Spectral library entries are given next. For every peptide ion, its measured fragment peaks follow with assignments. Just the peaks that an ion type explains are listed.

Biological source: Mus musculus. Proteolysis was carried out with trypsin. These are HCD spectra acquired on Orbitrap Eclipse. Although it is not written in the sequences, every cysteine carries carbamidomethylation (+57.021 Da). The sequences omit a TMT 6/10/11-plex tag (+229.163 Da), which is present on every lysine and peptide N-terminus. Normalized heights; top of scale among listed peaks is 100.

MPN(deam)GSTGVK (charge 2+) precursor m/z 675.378
```text
230.170 (100%) intact tag
270.108 (2%) internal-PN(deam)G
333.215 (21%) a1
361.210 (18%) b1
376.275 (23%) y1
475.343 (3%) y2
495.276 (2%) y8++
532.365 (7%) y3
573.290 (13%) b3
633.412 (4%) y4
720.445 (2%) y5
759.453 (1%) y6-H2O
777.466 (19%) y6
892.492 (8%) y7
971.534 (2%) y8-H2O
989.545 (9%) y8
```
Est. probability: 99%

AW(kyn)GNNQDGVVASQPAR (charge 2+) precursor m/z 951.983
```text
141.102 (9%) internal-PA-CO
158.092 (11%) y1-NH3
169.097 (10%) internal-PA
171.113 (5%) internal-VA
175.119 (34%) y1
216.098 (5%) internal-SQ
229.129 (12%) y2-NH3
230.170 (100%) intact tag
243.109 (4%) internal-NQ
256.165 (7%) internal-GVV
272.124 (6%) internal-DGV
273.212 (27%) a1
301.207 (22%) b1
326.182 (45%) y3-NH3
327.203 (4%) internal-GVVA
343.209 (24%) y3
454.240 (4%) y4-NH3
471.267 (4%) y4
491.281 (18%) b2
548.303 (8%) b3
558.299 (7%) y5
629.336 (9%) y6
634.351 (5%) a4
662.346 (11%) b4
728.405 (7%) y7
776.389 (9%) b5
884.494 (44%) y9
904.447 (4%) b6
999.521 (3%) y10
1019.473 (9%) b7
1020.475 (9%) b7 iso1
1059.473 (5%) b8-NH3
1076.494 (11%) b8
1077.498 (14%) b8 iso1
1147.567 (4%) a9
1148.571 (6%) a9 iso1
1175.564 (5%) b9
```
Est. probability: 90%

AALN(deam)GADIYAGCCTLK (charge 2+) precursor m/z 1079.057
```text
133.043 (9%) imm. C(cam)
136.076 (10%) imm. Y
218.059 (3%) internal-GC
230.170 (100%) intact tag
235.108 (2%) internal-YA
244.093 (4%) internal-N(deam)GA
273.212 (25%) a1
289.096 (2%) internal-AGC
301.207 (46%) b1
321.069 (2%) internal-CC
344.249 (18%) a2
359.120 (8%) internal-N(deam)GAD
372.244 (49%) b2
376.276 (32%) y1
457.333 (9%) a3
485.328 (18%) b3
489.360 (8%) y2
590.407 (5%) y3
600.355 (34%) b4
657.377 (5%) b5
728.412 (2%) b6
750.438 (3%) y4
843.440 (21%) b7
910.468 (2%) y5
956.525 (4%) b8
967.489 (5%) y6
1038.526 (3%) y7
1119.589 (2%) b9
1201.589 (2%) y8
```
Est. probability: 99%

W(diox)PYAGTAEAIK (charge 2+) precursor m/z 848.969
```text
136.076 (4%) imm. Y
230.170 (100%) intact tag
332.160 (4%) internal-PYA
376.275 (29%) y1
448.239 (24%) b1
489.359 (8%) y2
560.396 (8%) y3
689.438 (5%) y4
708.355 (2%) b3
760.475 (2%) y5
918.543 (4%) y7
937.463 (3%) b6
989.581 (4%) y8
1137.540 (1%) b8
1249.693 (6%) y10
```
Est. probability: 90%

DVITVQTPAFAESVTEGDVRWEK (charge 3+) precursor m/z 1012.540
```text
120.081 (17%) imm. F
141.102 (8%) internal-PA-CO
159.092 (6%) imm. W
169.097 (16%) internal-PA
173.128 (7%) internal-TV-CO
201.123 (7%) internal-TV
219.112 (6%) internal-AF
228.134 (8%) internal-VQ
230.170 (100%) intact tag
270.145 (6%) internal-TPA
316.165 (14%) internal-PAF
329.182 (7%) internal-TVQ
345.197 (93%) b1
376.275 (35%) y1
387.203 (6%) internal-PAFA
416.270 (36%) a2
444.265 (75%) b2
473.787 (34%) y5++
505.318 (10%) y2
516.245 (7%) internal-PAFAE
529.354 (14%) a3
557.349 (56%) b3
640.387 (31%) b4-H2O
658.397 (72%) b4
691.397 (16%) y3
729.471 (6%) a5
739.455 (17%) b5-H2O
757.465 (31%) b5
830.472 (6%) y4-NH3
847.499 (6%) y4
885.524 (28%) b6
929.540 (10%) y5-NH3
946.566 (52%) y5
968.560 (7%) b7-H2O
986.570 (18%) b7
1025.525 (8%) y16++
1026.026 (12%) y16++ iso1
1118.614 (9%) y7
1348.702 (11%) y9
1534.801 (10%) y11
1663.838 (6%) y12
1734.879 (9%) y13
```
Est. probability: 99%